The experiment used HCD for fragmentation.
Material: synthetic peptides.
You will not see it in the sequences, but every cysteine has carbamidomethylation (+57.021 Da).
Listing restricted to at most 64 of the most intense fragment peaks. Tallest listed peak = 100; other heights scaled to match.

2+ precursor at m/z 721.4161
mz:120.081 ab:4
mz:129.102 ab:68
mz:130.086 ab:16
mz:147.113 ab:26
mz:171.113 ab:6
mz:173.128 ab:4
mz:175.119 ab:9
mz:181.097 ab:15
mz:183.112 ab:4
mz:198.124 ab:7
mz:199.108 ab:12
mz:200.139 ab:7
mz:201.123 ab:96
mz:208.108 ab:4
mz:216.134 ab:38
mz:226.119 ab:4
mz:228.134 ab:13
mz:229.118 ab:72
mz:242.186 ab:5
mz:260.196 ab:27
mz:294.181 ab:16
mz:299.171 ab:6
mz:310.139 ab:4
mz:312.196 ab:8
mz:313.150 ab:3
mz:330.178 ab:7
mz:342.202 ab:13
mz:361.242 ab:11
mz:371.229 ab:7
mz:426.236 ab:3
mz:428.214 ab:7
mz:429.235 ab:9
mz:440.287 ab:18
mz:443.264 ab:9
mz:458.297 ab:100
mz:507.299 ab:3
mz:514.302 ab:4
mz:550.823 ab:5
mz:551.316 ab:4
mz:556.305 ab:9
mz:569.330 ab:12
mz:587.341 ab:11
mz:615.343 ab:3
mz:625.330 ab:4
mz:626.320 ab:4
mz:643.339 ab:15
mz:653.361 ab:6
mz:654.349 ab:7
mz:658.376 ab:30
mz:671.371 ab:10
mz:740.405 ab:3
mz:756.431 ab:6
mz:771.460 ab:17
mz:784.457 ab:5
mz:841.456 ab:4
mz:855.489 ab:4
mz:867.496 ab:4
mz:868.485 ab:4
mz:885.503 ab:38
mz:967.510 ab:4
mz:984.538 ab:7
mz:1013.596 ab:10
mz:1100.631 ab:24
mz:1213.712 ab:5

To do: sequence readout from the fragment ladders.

The precursor appears at m/z 721.4161 with charge 2+; its neutral mass is 1440.818 Da.

The y ions, taken from the C-terminus, build up from water plus a proton (19.018):
y1 147.113: +128.095 = K
y2 260.196: +113.083 = L/I
y3 361.242: +101.046 = T
y4 458.297: +97.055 = P
y5 587.341: +129.044 = E
y6 658.376: +71.035 = A
y7 771.460: +113.084 = L/I
y8 885.503: +114.043 = N
y9 1013.596: +128.093 = K
y10 1100.631: +87.035 = S
y11 1213.712: +113.081 = L/I
MH+ exceeds the last y ion by 228.11, corresponding to possibly D + L/I, or E + V, or M + P (order not shown)

b-ion ladder, read starting at the N-terminus, from a single proton (1.007):
b2 229.118: +228.111 = possibly D + L/I, or E + V, or M + P (order not shown)
b3 342.202: +113.084 = L/I
b4 429.235: +87.033 = S
b6 671.371: +242.136 = possibly E + L/I, or K + N (order not shown)
b7 784.457: +113.086 = L/I
b8 855.489: +71.032 = A
b9 984.538: +129.049 = E

Together the steps give <228.111>LSKNLAEPTLK, with each open stretch written as its mass. I and L are not distinguished.

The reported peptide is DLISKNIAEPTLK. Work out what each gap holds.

228.111 = DL (calculated 228.111)
Calculated mass 1440.819 Da; observed 1440.818 Da.

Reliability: 99%
Peak labels: 129.102 is y1-H2O, 130.086 is y1-NH3, 147.113 is y1, 171.113 is internal PT-CO, 181.097 is internal PT-H2O, 198.124 is internal SK-H2O, 199.108 is internal PT, 200.139 is internal NI-CO, 201.123 is a2, 216.134 is internal SK, 228.134 is internal NI, 229.118 is b2, 242.186 is y2-H2O, 260.196 is y2, 299.171 is internal NIA, 330.178 is internal SKN, 342.202 is b3, 361.242 is y3, 428.214 is internal NIAE, 429.235 is b4, 440.287 is y4-H2O, 443.264 is internal ISKN, 458.297 is y4, 507.299 is y9^2, 550.823 is y10^2, 569.330 is y5-H2O, 587.341 is y5, 653.361 is b6-H2O, 654.349 is b6-NH3, 658.376 is y6, 671.371 is b6, 771.460 is y7, 784.457 is b7, 855.489 is b8, 867.496 is y8-H2O, 885.503 is y8, 967.510 is b9-NH3, 984.538 is b9, 1013.596 is y9, 1100.631 is y10, 1213.712 is y11